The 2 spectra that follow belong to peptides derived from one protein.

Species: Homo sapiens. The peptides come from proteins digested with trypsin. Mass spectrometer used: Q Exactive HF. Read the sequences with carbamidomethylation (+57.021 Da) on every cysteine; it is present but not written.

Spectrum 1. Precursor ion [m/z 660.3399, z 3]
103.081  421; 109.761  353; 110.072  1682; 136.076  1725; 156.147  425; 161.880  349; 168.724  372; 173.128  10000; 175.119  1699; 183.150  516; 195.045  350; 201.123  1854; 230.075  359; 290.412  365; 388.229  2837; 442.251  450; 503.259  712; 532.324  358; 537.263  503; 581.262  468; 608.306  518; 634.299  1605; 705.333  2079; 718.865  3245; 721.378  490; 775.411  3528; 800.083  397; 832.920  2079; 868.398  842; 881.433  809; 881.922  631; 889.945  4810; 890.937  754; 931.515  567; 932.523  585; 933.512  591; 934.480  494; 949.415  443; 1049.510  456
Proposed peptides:
* SLNDLGLRELYAMDVNR	confident, 99%
Peaks accounted for:
mz,ion
173.128,a2
889.945,y15++
775.411,y13++
718.865,y12++
388.229,y3
705.333,y6
832.920,y14++
201.123,b2
136.076,imm(Y)
175.119,y1
634.299,y5
868.398,y7
881.433,y15-NH3++
503.259,y4
230.075,ND internal

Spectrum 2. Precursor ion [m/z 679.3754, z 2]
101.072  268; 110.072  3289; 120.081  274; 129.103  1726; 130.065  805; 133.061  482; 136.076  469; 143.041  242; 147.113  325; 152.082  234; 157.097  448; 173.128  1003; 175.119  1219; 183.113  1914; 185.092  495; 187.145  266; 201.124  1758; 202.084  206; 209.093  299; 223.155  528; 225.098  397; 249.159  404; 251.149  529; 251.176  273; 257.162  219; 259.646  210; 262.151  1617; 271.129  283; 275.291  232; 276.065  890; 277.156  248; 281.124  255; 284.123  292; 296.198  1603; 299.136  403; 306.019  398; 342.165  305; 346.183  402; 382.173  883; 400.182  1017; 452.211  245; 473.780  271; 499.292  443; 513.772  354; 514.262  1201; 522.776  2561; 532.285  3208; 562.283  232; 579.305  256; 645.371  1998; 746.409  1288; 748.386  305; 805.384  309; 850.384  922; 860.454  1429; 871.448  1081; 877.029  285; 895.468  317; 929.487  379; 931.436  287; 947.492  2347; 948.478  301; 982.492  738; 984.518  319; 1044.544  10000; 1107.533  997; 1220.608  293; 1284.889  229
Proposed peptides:
* VTIPSNTISVNGR	confident, 99%
Peaks accounted for:
mz,ion
1044.544,y10
532.285,y5
522.776,y10++
947.492,y9
645.371,y6
183.113,b2-H2O
201.124,b2
296.198,b3-H2O
860.454,y8
175.119,y1
514.262,y10-NH3++
400.182,PSNT internal
173.128,a2
185.092,PS internal
157.097,PS-CO internal
299.136,PSN internal
346.183,y3
929.487,y9-H2O
513.772,y10-H2O++
281.124,PSN-H2O internal
202.084,SN internal

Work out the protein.
Cordon-bleu protein-like 1 (COBLL1, Q53SF7).

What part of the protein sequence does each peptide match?
SLNDLGLRELYAMDVNR (204-220), VTIPSNTISVNGR (1101-1113).

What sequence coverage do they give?
A total of 30 of 1128 residues (3%).